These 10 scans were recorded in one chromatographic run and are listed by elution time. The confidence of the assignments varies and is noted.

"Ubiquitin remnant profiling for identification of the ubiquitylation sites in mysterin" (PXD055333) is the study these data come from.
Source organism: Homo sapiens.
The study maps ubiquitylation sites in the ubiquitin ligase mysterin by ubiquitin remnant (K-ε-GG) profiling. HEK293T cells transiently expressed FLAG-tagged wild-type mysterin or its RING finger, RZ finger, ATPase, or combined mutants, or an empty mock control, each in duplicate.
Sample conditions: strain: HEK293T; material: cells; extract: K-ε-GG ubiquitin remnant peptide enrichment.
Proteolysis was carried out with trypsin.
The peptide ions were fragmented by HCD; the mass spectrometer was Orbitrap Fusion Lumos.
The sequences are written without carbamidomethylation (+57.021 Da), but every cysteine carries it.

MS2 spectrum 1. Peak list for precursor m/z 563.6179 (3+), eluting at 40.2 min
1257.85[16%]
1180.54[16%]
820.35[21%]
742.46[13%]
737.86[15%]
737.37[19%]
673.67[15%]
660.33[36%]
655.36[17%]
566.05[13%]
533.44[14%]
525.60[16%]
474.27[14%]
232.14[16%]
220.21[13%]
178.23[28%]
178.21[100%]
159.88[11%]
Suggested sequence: KSPNLSK(+114.04)CGEELGR (confidence 0.75) or K(+114.04)SPNLSKCGEELGR (confidence 0.15)
The site of the modification is ambiguous.
Assignments (top candidate):
1257.85[16%] "none"
1180.54[16%] "none"
820.35[21%] "y7"
742.46[13%] "none"
737.86[15%] "none"
737.37[19%] "y12++"
673.67[15%] "none"
660.33[36%] "y6"
655.36[17%] "none"
566.05[13%] "none"
533.44[14%] "none"
525.60[16%] "none"
474.27[14%] "y4"
232.14[16%] "y2"
220.21[13%] "none"
178.23[28%] "none"
178.21[100%] "none"
159.88[11%] "none"

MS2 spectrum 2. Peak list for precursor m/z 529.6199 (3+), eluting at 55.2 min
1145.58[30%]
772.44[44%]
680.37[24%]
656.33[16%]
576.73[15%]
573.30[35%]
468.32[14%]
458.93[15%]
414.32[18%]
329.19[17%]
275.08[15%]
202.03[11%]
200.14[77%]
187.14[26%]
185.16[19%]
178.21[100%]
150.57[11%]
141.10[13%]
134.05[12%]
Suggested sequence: NITINCVK(+114.04)GINAR (confidence 0.90)
Assignments:
1145.58[30%] "y9"
772.44[44%] "y6"
680.37[24%] "y11++"
656.33[16%] "none"
576.73[15%] "none"
573.30[35%] "y9++"
468.32[14%] "none"
458.93[15%] "none"
414.32[18%] "none"
329.19[17%] "b3"
275.08[15%] "none"
202.03[11%] "none"
200.14[77%] "a2"
187.14[26%] "none"
185.16[19%] "none"
178.21[100%] "none"
150.57[11%] "none"
141.10[13%] "none"
134.05[12%] "none"

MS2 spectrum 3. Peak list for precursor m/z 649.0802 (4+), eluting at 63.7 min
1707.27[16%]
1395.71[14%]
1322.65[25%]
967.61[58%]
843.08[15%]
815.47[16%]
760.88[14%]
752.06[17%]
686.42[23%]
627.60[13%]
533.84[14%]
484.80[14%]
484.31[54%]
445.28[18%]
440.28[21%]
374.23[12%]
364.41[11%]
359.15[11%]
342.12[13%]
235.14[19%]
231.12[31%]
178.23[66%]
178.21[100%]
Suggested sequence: YVMTK(+114.04)HATIYPTEEELQAVQK (confidence 0.90)
Assignments:
1707.27[16%] "none"
1395.71[14%] "none"
1322.65[25%] "b10"
967.61[58%] "none"
843.08[15%] "none"
815.47[16%] "y7"
760.88[14%] "b12++"
752.06[17%] "none"
686.42[23%] "y6"
627.60[13%] "none"
533.84[14%] "none"
484.80[14%] "none"
484.31[54%] "none"
445.28[18%] "y4"
440.28[21%] "none"
374.23[12%] "none"
364.41[11%] "none"
359.15[11%] "none"
342.12[13%] "none"
235.14[19%] "a2"
231.12[31%] "none"
178.23[66%] "none"
178.21[100%] "none"

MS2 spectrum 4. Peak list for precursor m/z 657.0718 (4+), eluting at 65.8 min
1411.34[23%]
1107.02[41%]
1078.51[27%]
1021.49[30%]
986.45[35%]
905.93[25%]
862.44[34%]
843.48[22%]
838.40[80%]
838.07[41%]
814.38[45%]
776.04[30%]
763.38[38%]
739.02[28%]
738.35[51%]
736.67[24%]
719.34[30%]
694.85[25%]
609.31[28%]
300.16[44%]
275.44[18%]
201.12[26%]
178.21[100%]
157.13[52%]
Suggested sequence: IADLGNACWVHK(+114.04)HFTEDIQTR (confidence 0.90)
Assignments:
1411.34[23%] "none"
1107.02[41%] "y17++"
1078.51[27%] "y16++"
1021.49[30%] "y15++"
986.45[35%] "none"
905.93[25%] "none"
862.44[34%] "y7"
843.48[22%] "none"
838.40[80%] "y20+++ 13C"
838.07[41%] "y20+++"
814.38[45%] "y19+++"
776.04[30%] "y18+++"
763.38[38%] "y11++"
739.02[28%] "none"
738.35[51%] "y17+++"
736.67[24%] "none"
719.34[30%] "y16+++"
694.85[25%] "y10++"
609.31[28%] "none"
300.16[44%] "b3"
275.44[18%] "none"
201.12[26%] "none"
178.21[100%] "none"
157.13[52%] "a2"

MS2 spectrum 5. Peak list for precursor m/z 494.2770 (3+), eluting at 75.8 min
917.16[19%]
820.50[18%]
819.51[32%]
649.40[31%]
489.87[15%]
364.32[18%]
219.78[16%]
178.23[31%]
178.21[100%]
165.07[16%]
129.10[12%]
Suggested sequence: EGVSAAFAVK(+114.04)LFK (confidence 0.60) or something unlisted (confidence 0.40)
Assignments:
917.16[19%] "none"
820.50[18%] "none"
819.51[32%] "y6"
649.40[31%] "y4"
489.87[15%] "none"
364.32[18%] "none"
219.78[16%] "none"
178.23[31%] "none"
178.21[100%] "none"
165.07[16%] "none"
129.10[12%] "y1-H2O"

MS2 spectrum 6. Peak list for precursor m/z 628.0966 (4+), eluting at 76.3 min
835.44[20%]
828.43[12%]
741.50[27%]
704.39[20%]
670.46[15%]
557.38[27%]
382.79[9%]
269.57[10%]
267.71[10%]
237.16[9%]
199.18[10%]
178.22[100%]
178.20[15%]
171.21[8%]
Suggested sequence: EGVLTGSPEQKEEAAK(+114.04)ALGLVIR (confidence 0.35) or EGVLTGSPEQK(+114.04)EEAAKALGLVIR (confidence 0.20) or something unlisted (confidence 0.45)
The site of the modification is ambiguous.
Assignments (top candidate):
835.44[20%] "none"
828.43[12%] "none"
741.50[27%] "y7"
704.39[20%] "y19+++"
670.46[15%] "y6"
557.38[27%] "y5"
382.79[9%] "none"
269.57[10%] "none"
267.71[10%] "none"
237.16[9%] "none"
199.18[10%] "none"
178.22[100%] "none"
178.20[15%] "none"
171.21[8%] "none"

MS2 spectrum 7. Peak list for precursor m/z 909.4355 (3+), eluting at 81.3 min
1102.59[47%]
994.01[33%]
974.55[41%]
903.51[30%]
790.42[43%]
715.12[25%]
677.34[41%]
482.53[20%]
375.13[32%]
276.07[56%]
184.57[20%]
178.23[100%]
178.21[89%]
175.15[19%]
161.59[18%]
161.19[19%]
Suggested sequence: CDVSFLQSEDGSGK(+114.04)GAALITAVACR (confidence 0.90)
Assignments:
1102.59[47%] "y11"
994.01[33%] "none"
974.55[41%] "y9"
903.51[30%] "y8"
790.42[43%] "y7"
715.12[25%] "none"
677.34[41%] "y6"
482.53[20%] "none"
375.13[32%] "b3"
276.07[56%] "b2"
184.57[20%] "none"
178.23[100%] "none"
178.21[89%] "none"
175.15[19%] "none"
161.59[18%] "none"
161.19[19%] "none"

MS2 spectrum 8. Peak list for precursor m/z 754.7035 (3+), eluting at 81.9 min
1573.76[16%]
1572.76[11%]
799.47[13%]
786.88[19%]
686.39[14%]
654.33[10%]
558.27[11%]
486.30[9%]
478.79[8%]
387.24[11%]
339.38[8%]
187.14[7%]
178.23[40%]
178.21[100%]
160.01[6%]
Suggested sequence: STSPFGIPEEASEMLEAK(+114.04)PK (confidence 0.50) or STSPFGIPEEASEMLEAKPK(+114.04) (confidence 0.10) or something unlisted (confidence 0.40)
The site of the modification is ambiguous.
Assignments (top candidate):
1573.76[16%] "y13 13C"
1572.76[11%] "y13"
799.47[13%] "y6"
786.88[19%] "y13++"
686.39[14%] "y5"
654.33[10%] "none"
558.27[11%] "none"
486.30[9%] "y3"
478.79[8%] "none"
387.24[11%] "none"
339.38[8%] "none"
187.14[7%] "none"
178.23[40%] "none"
178.21[100%] "none"
160.01[6%] "none"

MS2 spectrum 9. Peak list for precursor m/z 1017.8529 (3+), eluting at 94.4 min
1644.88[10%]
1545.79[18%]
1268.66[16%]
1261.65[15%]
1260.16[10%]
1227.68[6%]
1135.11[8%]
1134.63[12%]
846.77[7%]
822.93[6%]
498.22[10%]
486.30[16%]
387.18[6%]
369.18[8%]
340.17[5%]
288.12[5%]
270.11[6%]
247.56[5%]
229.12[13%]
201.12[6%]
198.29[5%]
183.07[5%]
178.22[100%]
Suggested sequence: VEGTEPTTAFNLFVGNLNFNK(+114.04)SAPELK (confidence 0.90)
Assignments:
1644.88[10%] "y14"
1545.79[18%] "y13"
1268.66[16%] "y22++"
1261.65[15%] "y10"
1260.16[10%] "y22-NH3++"
1227.68[6%] "none"
1135.11[8%] "none"
1134.63[12%] "none"
846.77[7%] "none"
822.93[6%] "y14++"
498.22[10%] "b5-H2O"
486.30[16%] "y4"
387.18[6%] "b4"
369.18[8%] "b4-H2O"
340.17[5%] "none"
288.12[5%] "int EGT"
270.11[6%] "int EGT-H2O"
247.56[5%] "none"
229.12[13%] "b2"
201.12[6%] "a2"
198.29[5%] "none"
183.07[5%] "none"
178.22[100%] "none"

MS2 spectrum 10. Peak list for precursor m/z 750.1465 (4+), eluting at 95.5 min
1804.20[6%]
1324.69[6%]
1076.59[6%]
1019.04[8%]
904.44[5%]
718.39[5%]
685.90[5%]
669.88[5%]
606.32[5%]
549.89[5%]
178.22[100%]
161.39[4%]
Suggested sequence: K(+114.04)GDYLGKTVQVVPHITDAIQEWVMR (confidence 0.35) or KGDYLGK(+114.04)TVQVVPHITDAIQEWVMR (confidence 0.25) or something unlisted (confidence 0.40)
The site of the modification is ambiguous.
Assignments (top candidate):
1804.20[6%] "none"
1324.69[6%] "none"
1076.59[6%] "b9"
1019.04[8%] "b18++"
904.44[5%] "none"
718.39[5%] "none"
685.90[5%] "none"
669.88[5%] "none"
606.32[5%] "none"
549.89[5%] "none"
178.22[100%] "none"
161.39[4%] "none"